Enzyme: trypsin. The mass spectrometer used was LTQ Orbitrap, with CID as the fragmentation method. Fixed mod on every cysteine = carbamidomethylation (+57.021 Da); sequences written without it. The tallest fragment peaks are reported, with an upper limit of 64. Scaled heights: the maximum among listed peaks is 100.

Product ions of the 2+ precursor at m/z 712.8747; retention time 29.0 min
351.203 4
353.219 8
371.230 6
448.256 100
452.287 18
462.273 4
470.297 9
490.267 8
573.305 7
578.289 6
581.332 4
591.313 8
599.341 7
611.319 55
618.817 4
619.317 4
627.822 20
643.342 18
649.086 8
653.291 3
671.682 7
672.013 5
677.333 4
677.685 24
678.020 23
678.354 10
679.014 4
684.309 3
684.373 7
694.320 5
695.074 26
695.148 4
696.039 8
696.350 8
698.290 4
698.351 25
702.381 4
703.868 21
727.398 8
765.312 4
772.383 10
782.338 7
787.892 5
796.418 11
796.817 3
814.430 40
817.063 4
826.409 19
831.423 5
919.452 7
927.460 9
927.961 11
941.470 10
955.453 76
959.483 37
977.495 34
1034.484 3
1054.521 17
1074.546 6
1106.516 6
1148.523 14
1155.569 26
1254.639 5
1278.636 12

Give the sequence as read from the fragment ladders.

Precursor record: m/z 712.8747 | charge 2+ | neutral mass 1423.735 Da.

We read the y series from the C-terminus, starting from water plus a proton (19.018):
y 351.203: +332.185 = a gap, left open
y 448.256: +97.053 = P
y 611.319: +163.063 = Y
y 698.351: +87.032 = S
y 826.409: +128.058 = Q
y 955.453: +129.044 = E
y 1054.521: +99.068 = V
y 1155.569: +101.048 = T
y 1254.639: +99.070 = V
Step from the last y ion to MH+: 170.10 = a gap that fits A + V, or G + L/I (order open)

b ions in order from the N-terminus, measured from a proton (1.007):
b 371.230: +370.223 = a gap, left open
b 470.297: +99.067 = V
b 599.341: +129.044 = E
b 727.398: +128.057 = Q
b 814.430: +87.032 = S
b 977.495: +163.065 = Y
b 1074.546: +97.051 = P
b 1278.636: +204.090 = a gap that fits F + G (order open)
(MH+ - H2O) less the final b ion: 128.10 = K

So far the sequence reads (170.10 Da)VTVEQSYP(204.090 Da)K, with masses in place of the unread parts.

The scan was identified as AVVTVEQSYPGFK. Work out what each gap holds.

Gap 170.10 -> AV (170.106)
Gap 204.090 -> GF (204.090)
The whole peptide comes to 1423.735 Da, against 1423.735 measured.

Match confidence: 0.99
Assignments: 351.203 is y3, 353.219 is b4-H2O, 371.230 is b4, 448.256 is y4, 452.287 is b5-H2O, 470.297 is b5, 578.289 is y10²⁺, 581.332 is b6-H2O, 599.341 is b6, 611.319 is y5, 618.817 is y11-H2O²⁺, 619.317 is y11-H2O²⁺+i, 627.822 is y11²⁺, 698.351 is y6, 703.868 is precursor-H2O²⁺, 727.398 is b7, 796.418 is b8-H2O, 814.430 is b8, 826.409 is y7, 955.453 is y8, 959.483 is b9-H2O, 977.495 is b9, 1054.521 is y9, 1074.546 is b10, 1155.569 is y10, 1254.639 is y11, 1278.636 is b12